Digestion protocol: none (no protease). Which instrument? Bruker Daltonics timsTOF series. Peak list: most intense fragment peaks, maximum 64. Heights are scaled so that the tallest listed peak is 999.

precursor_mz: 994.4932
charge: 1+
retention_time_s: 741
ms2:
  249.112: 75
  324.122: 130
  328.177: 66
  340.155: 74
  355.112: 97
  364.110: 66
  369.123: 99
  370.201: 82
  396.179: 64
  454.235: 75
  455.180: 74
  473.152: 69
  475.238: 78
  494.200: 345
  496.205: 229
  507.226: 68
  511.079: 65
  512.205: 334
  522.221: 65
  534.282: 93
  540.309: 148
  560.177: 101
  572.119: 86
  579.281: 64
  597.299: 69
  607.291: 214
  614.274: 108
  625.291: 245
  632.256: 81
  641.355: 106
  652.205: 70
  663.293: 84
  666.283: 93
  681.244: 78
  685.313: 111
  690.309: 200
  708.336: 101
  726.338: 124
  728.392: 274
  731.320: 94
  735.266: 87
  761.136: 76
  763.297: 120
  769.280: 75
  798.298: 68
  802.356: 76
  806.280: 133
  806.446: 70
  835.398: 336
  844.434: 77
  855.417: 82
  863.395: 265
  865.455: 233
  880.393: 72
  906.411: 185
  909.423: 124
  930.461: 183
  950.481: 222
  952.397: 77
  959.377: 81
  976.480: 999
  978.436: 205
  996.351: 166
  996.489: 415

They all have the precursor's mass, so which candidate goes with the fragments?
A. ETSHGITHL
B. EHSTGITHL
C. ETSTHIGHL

Choose B, EHSTGITHL.

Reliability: 0.99
What each peak is: 370.201: y3; 455.180: b4; 494.200: b5-H2O; 512.205: b5; 540.309: y5; 597.299: a6; 625.291: b6; 641.355: y6; 708.336: b7-H2O; 726.338: b7; 728.392: y7; 835.398: a8; 863.395: b8; 865.455: y8; 976.480: precursor-H2O